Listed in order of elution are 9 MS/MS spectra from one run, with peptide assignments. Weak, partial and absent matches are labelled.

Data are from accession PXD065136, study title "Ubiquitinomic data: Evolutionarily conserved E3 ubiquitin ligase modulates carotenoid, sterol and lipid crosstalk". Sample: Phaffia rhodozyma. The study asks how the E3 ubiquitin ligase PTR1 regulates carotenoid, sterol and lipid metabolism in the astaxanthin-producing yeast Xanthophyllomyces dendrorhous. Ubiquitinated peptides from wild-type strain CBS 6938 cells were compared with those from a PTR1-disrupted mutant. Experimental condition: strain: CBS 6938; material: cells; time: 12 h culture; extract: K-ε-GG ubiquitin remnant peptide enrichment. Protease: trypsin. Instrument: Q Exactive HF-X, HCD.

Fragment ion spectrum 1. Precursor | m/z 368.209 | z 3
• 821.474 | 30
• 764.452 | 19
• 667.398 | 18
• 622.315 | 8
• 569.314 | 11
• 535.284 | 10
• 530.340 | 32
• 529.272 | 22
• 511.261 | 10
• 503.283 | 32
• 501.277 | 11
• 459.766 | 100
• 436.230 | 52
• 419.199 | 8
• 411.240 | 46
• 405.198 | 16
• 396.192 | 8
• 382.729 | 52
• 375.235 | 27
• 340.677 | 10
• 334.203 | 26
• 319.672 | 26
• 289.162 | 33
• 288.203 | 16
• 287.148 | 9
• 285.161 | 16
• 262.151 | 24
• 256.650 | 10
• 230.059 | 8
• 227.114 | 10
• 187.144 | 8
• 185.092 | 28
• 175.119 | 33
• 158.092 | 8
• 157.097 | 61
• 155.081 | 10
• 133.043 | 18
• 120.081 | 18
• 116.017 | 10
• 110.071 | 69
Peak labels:
  175.119 y1+ +R
  288.203 y2+ +L
  530.340 y3+ +K(gg)
  667.398 y4+ +H
  334.203 y4++
  764.452 y5+ +P
  382.729 y5++
  821.474 y6+ +G
  411.240 y6++
  459.766 y7++ +P
  503.283 y8++ +S
  185.092 b2+ +PS
  158.092 y1-NH3+
  157.097 a2+
  155.081 int PG
  110.071 imm. H
Proposed sequence: PSPGPHK(gg)LR
Estimated probability: 99%
Mods: a diglycine remnant of ubiquitin on K7
Intensity explained: 60%
Taxon: Phaffia rhodozyma

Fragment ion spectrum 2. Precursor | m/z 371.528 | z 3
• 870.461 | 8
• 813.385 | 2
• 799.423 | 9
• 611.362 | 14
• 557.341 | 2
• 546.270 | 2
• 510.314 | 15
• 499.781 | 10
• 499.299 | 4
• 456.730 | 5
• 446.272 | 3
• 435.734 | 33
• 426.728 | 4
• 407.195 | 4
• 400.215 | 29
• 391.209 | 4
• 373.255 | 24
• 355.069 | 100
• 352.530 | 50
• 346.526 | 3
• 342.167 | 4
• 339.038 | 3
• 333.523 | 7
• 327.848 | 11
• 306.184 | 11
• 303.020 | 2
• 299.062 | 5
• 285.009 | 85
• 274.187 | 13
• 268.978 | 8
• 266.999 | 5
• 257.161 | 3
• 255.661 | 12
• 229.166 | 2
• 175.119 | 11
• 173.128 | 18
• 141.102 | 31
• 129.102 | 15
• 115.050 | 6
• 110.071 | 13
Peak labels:
  446.272 y3+ +K(gg)GK
  813.385 y6+ +DDH
  407.195 y6++
  456.730 y7++ +V
  129.102 y1-H2O+
  173.128 a2+
  110.071 imm. H
Proposed sequence: TVVDDHK(gg)GK
Estimated probability: 50%

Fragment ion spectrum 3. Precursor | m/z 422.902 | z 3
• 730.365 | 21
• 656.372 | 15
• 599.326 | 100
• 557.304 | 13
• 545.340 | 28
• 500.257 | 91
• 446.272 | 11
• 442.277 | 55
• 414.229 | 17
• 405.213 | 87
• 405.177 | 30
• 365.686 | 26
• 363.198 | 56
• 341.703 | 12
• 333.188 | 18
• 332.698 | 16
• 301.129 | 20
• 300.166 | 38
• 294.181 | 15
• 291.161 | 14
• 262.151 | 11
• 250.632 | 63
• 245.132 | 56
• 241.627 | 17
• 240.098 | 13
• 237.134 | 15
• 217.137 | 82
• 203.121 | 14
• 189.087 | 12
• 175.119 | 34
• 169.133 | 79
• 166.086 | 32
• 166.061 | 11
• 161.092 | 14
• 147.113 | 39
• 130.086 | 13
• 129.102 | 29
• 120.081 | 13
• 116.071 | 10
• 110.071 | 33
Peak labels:
  175.119 y1+ +R
  262.151 y2+ +S
  333.188 y3+ +A
  446.272 y4+ +L
  557.304 y6-NH3+
  110.071 imm. H
Proposed sequence: AK(gg)HLEGALASR
Estimated probability: 70%

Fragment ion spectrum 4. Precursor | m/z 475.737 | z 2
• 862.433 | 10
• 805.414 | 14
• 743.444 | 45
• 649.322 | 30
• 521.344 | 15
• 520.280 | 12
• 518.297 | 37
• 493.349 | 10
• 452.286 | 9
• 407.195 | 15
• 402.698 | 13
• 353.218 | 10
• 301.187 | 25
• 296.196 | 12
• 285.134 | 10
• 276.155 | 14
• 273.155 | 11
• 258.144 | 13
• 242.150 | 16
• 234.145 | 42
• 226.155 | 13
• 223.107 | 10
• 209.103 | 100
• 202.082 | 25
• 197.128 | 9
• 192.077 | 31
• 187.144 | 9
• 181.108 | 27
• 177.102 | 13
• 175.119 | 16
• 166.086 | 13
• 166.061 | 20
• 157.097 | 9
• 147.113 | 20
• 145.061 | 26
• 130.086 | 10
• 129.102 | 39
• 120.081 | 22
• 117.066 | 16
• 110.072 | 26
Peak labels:
  147.113 y1+ +K
  276.155 y2+ +E
  407.195 y3+ +M
  520.280 y4+ +L
  649.322 y5+ +E
  805.414 y7+ +GV
  862.433 y8+ +G
  145.061 b2+ +SG
  202.082 b3+ +G
  129.102 y1-H2O+
  130.086 y1-NH3+
  258.144 y2-H2O+
  117.066 a2+
Proposed sequence: SGGVELMEK as its M+1 isotope
Estimated probability: 99%
Mods: none
Intensity explained: 30%
Taxon: Phaffia rhodozyma

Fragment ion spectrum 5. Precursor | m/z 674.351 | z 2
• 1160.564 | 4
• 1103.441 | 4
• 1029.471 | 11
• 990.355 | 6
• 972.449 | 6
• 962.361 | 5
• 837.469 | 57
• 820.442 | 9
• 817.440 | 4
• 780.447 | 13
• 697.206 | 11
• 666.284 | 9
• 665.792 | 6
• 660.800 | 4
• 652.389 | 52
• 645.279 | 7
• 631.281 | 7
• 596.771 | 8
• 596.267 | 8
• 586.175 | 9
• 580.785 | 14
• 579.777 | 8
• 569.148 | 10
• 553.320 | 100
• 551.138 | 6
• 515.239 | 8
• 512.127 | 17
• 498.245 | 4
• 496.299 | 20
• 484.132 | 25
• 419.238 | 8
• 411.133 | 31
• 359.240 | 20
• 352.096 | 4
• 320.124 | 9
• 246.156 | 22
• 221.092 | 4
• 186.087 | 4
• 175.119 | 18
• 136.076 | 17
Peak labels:
  817.440 y7+
  645.279 b7+
Proposed sequence: SNGTGIDSQVQLK as its M+1 isotope
Estimated probability: 55%

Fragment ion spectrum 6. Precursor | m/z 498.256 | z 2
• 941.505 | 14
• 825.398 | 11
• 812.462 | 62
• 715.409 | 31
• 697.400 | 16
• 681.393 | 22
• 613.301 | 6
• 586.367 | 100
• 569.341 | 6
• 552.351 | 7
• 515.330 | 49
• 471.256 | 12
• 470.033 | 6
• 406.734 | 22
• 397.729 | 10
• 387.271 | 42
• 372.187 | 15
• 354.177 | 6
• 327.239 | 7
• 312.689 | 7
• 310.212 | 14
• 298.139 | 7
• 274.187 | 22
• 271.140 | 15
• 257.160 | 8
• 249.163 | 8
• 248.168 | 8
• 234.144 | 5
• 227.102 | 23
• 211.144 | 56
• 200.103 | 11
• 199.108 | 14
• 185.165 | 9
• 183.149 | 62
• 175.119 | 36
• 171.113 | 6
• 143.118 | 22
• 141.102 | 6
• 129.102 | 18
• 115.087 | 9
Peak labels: none
Proposed sequence: unidentified

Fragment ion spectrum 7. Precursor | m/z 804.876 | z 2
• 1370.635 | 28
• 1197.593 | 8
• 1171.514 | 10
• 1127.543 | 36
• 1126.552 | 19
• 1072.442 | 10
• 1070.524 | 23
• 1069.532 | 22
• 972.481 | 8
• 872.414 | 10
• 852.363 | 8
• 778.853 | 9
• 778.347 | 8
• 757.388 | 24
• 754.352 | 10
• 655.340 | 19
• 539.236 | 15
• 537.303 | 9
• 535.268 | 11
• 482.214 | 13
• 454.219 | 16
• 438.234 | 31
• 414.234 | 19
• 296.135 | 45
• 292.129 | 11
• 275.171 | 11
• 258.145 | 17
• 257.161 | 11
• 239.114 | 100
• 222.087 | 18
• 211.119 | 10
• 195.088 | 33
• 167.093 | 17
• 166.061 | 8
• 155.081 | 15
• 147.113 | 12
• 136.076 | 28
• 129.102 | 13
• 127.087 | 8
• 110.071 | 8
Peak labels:
  147.113 y1+ +K
  275.171 y2+ +Q
  438.234 y3+ +Y
  537.303 y4+ +V
  757.388 y6+ +GY
  872.414 y7+ +N(deam)
  1070.524 y9+ +PT
  1127.543 y10+ +G
  1370.635 y12+ +GW
  754.352 y13++ +H
  239.114 b2+ +TH
  296.135 b3+ +G
  482.214 b4+ +W
  539.236 b5+ +G
  852.363 b8+ +PTN(deam)
  1072.442 b10+ +GY
  1171.514 b11+ +V
  129.102 y1-H2O+
  257.161 y2-H2O+
  258.145 y2-NH3+
  211.119 a2+
  454.219 a4+
  127.087 int GP-CO
  155.081 int GP
  167.093 int HG-CO
  195.088 int HG
  292.129 int YQ
  110.071 imm. H
  136.076 imm. Y
Proposed sequence: THGWGPTN(deam)GYVYQK
Estimated probability: 98%
Mods: deamidation on N8
Intensity explained: 80%
Taxon: Phaffia rhodozyma

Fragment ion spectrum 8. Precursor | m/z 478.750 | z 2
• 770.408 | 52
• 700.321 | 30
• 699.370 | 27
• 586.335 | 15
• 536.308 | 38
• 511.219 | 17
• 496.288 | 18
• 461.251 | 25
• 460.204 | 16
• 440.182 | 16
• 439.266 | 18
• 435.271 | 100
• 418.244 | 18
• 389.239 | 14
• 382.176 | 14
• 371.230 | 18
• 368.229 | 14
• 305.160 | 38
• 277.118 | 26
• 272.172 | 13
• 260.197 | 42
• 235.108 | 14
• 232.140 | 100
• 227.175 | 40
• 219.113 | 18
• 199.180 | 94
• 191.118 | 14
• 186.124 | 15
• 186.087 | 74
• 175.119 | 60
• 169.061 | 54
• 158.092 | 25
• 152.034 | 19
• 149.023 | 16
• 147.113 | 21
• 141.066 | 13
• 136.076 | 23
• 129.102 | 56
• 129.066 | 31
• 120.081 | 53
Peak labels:
  147.113 y1+ +K
  260.197 y2+ +L
  389.239 y3+ +E
  536.308 y4+ +F
  699.370 y5+ +Y
  770.408 y6+ +A
  186.087 b2+ +GQ
  129.102 y1-H2O+
  371.230 y3-H2O+
  169.061 b2-NH3+
  158.092 a2+
  382.176 int AYF
  440.182 int YFE
  511.219 int AYFE
  120.081 imm. F
  136.076 imm. Y
Proposed sequence: GQAYFELK as its M+1 isotope
Estimated probability: 99%
Mods: none
Intensity explained: 42%
Taxon: Phaffia rhodozyma

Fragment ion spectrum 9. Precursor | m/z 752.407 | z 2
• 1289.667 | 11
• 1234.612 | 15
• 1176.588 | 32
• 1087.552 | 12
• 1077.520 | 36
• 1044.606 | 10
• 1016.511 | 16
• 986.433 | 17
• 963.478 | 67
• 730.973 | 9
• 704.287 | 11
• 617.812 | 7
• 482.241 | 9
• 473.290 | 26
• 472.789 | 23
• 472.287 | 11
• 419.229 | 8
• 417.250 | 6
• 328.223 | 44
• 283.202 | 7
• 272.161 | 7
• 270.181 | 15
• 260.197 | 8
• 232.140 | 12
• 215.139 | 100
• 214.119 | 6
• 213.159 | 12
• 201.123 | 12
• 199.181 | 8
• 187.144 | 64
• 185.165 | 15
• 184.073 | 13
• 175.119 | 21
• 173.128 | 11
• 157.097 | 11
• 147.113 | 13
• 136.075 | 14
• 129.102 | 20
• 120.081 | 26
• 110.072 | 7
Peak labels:
  147.113 y1+ +K
  260.197 y2+ +I
  963.478 y8+
  482.241 y8++
  1077.520 y9+ +N
  1176.588 y10+ +V
  1289.667 y11+ +I
  215.139 b2+ +TL
  328.223 b3+ +I
  129.102 y1-H2O+
  187.144 a2+
  185.165 int IV-CO
  213.159 int IV
  214.119 int VN
  704.287 int PDNTFE
  120.081 imm. F
Proposed sequence: TLIVNPDNTFEIK
Estimated probability: 99%
Mods: none
Intensity explained: 61%
Taxon: Phaffia rhodozyma